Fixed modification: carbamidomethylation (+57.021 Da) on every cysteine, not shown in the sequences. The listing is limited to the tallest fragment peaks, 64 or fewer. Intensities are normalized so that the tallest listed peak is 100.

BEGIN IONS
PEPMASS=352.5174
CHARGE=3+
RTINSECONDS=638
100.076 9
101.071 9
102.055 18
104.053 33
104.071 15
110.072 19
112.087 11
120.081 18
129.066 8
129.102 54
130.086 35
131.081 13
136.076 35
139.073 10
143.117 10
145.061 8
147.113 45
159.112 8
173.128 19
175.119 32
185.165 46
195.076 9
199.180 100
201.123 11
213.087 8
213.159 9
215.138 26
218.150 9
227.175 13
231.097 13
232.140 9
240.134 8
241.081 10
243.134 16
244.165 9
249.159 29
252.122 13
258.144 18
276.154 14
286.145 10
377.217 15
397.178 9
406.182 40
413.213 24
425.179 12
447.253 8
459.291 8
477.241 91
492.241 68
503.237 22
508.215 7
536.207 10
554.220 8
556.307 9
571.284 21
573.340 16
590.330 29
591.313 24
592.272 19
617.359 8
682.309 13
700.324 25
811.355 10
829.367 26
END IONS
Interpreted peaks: 102.06 -> Imm-E | 110.07 -> Imm-H | 129.10 -> y_1-18 | 130.09 -> y_1-17 | 147.11 -> y_1 | 199.18 -> a_2 | 227.18 -> b_2 | 258.14 -> y_2-18 | 276.15 -> y_2 | 286.15 -> y_5^2 | 406.18 -> y_7-18^2 | 413.21 -> y_3 | 425.18 -> internal EGTH | 571.28 -> y_5 | 682.31 -> y_6-18 | 700.32 -> y_6 | 811.36 -> y_7-18 | 829.37 -> y_7
What it could be:
1) IIEEGTHEK, 0.99
PTMs: none
Elemental formula: C45H74N12O17
Calculated monoisotopic mass: 1054.5295 Da
Observed mass: 1054.530 Da

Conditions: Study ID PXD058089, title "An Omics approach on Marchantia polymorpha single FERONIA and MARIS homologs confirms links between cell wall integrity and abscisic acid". The sample was obtained from Marchantia polymorpha. The study compares Marchantia polymorpha knock-down mutants of the FERONIA homolog (Mpfer-1) and the MARIS homolog (Mpmri-1) with wild-type Tak-1 and Tak-2 by transcriptomics and proteomics. It asks how these cell wall integrity components regulate defense and abscisic acid responses. Thalli with rhizoids ground, urea/DTT extraction, chloroform-methanol precipitation, trypsin digest; pooled library SCX StageTip fractionation; EASY-nLC 1200 C18 nanoLC, Q Exactive Plus, data-dependent Top15 HCD. Experimental condition: run type: fraction series; material: thallus with rhizoids; pooled conditions: Tak-1, Tak-2, Mpfer-1, Mpmri-1; extract: strong cation exchange fractionation; fraction: SCX fraction 6. The peptides result from digestion with trypsin. Measured on Q Exactive Plus (HCD).